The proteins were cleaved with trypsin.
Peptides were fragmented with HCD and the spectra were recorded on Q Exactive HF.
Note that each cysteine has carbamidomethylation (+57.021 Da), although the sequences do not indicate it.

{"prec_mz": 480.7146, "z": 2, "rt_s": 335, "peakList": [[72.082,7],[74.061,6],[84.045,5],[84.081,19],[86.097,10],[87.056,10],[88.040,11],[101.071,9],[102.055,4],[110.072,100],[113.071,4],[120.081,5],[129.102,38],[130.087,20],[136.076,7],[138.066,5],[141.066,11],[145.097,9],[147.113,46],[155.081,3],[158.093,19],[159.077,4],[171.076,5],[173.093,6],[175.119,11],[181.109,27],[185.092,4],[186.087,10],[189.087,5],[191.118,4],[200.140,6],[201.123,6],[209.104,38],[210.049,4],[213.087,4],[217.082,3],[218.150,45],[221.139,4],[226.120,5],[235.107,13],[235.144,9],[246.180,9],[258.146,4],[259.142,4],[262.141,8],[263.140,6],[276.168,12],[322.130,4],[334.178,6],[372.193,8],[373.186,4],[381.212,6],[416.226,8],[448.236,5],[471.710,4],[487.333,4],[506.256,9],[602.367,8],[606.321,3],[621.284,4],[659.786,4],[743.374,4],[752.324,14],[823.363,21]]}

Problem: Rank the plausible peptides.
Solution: HAMDTETR
P(correct): 0.99
Other candidates: -

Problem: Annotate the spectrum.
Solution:
ion	m/z
H immonium	110.07
b(2)	209.10
a(2)	181.11
y(7)	823.36
y(1)-NH3	158.09
y(6)	752.32
y(2)	276.17
D immonium	88.04
y(1)	175.12
y(4)	506.26
T immonium	74.06
E-H2O immonium	84.05
E immonium	102.06
b(3)-H2O	322.13
y(2)-NH3	259.14
y(5)	621.28
precursor-H2O++	471.71

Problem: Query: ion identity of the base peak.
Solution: You are looking at H immonium at m/z 110.072, which corresponds to the immonium ion of histidine.